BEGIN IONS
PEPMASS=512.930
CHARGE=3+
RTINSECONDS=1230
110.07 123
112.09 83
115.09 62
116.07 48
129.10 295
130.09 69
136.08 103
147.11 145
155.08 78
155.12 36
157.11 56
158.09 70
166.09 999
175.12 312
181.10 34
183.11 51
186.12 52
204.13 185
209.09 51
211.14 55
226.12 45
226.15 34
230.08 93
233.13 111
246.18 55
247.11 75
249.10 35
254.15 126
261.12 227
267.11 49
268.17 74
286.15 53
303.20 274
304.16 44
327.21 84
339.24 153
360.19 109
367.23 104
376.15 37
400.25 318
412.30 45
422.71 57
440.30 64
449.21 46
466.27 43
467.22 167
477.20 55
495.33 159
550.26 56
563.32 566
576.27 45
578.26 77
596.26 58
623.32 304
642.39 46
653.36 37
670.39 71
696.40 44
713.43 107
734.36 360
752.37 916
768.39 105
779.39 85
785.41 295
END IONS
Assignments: {"112.09": "imm(R-NH3)", "136.08": "imm(Y)", "157.11": "y1-H2O+", "158.09": "y1-NH3+", "175.12": "y1+", "286.15": "y2-H2O+", "304.16": "y2+", "327.21": "b3+", "412.30": "a4+", "440.30": "b4+", "449.21": "y3-H2O+", "467.22": "y3+", "578.26": "internal ERYE", "623.32": "y4+", "642.39": "a6+", "653.36": "b6-NH3+", "670.39": "b6+", "734.36": "y5-H2O+", "752.37": "y5+", "768.39": "b7-NH3+", "785.41": "b7+"}
Peptide candidates:
1. RGLITEDERYER, 99%
Mods: none
Formula: C64H105N21O23
Explained intensity: 38%
Bonds covered: 8 of 11
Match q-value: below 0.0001
Neutral mass: 1535.768 Da
Stretches of unproven order: R1-L3, T5-E6

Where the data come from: Organism(s): Priestia megaterium NBRC 15308 = ATCC 14581. Proteomic analysis of Priestia megaterium cells on a Q Exactive mass spectrometer. Conditions of this sample: strain: NBRC 15308 (ATCC 14581). Cleavage enzyme: trypsin. Acquired on Q Exactive.